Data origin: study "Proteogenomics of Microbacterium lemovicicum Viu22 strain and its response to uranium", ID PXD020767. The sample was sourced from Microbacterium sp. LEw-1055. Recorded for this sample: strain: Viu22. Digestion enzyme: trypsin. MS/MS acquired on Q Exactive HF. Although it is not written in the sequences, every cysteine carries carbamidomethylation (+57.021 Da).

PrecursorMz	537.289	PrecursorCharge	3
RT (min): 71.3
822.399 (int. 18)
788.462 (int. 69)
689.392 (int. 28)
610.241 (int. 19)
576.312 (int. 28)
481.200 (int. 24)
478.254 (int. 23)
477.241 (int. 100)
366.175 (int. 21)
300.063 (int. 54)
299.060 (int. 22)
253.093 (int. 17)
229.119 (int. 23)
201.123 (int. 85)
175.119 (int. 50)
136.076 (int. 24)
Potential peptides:
1. VEDIDHIVLVGGSTR, high
Modifications: none; Share of listed intensity explained: 76%; Bonds covered: 6 of 14; Observed mass: 1608.845 Da; Residues the ladder does not order: V1-E2, D3-I7, G11-T14
Fragment ions:
m/z 477.241: y5
m/z 201.123: a2
m/z 788.462: y8
m/z 175.119: y1
m/z 689.392: y7
m/z 576.312: y6
m/z 481.200: int(DIDH)
m/z 229.119: b2
m/z 366.175: int(IDH)
m/z 822.399: b7
m/z 253.093: int(DH)